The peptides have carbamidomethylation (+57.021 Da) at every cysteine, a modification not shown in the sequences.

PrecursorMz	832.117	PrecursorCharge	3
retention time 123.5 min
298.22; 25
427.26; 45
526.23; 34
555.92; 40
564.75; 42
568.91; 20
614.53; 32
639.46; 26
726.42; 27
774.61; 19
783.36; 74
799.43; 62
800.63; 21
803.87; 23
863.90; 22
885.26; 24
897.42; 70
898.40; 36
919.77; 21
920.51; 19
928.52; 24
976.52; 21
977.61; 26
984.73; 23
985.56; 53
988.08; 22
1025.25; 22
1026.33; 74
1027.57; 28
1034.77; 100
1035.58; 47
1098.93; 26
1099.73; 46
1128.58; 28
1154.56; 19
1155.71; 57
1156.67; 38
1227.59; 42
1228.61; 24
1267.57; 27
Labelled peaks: 298.22 y2 +IR[+10.0083], 427.26 y3 +E, 526.23 y4 +V, 639.46 y5 +L, 726.42 y6 +S, 783.36 y7 +G, 897.42 y8 +N, 1026.33 y9 +E, 1154.56 y10 +Q, 1267.57 y11 +I, 1128.58 b10, 564.75 b10²⁺, 1227.59 b11 +V, 614.53 b11²⁺, 799.43 b14²⁺ +IQE, 885.26 b16²⁺ +NG, 928.52 b17²⁺ +S, 984.73 b18²⁺ +L, 1034.77 b19²⁺ +V, 1098.93 b20²⁺ +E, 1155.71 b21²⁺ +I, 919.77 b17-H2O²⁺ or b17-NH3²⁺, 898.40 y8 13C, 1228.61 b11 13C
ID: SVYAHFPINVVIQENGSLVEIR[+10.0083] (confidence 0.99)
Mods: a heavy SILAC label on R22; Matched intensity: 67%; Bonds covered: 12 of 21; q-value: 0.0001; Species: Homo sapiens; Measured neutral mass: 2493.329 Da

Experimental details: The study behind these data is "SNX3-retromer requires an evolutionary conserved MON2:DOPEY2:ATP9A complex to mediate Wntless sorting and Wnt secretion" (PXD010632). Material from Homo sapiens was analysed. Recorded for this sample: strain: RPE-1; material: cell lysate; extract: GFP nanotrap immunoprecipitation; silac channels: GFP (light), GFP-SNX3 (medium), GFP-SNX12 (heavy). Digested with trypsin. Acquisition details: instrument LTQ Orbitrap Velos, fragmentation CID. Expect fragment mass errors of up to 0.5 m/z.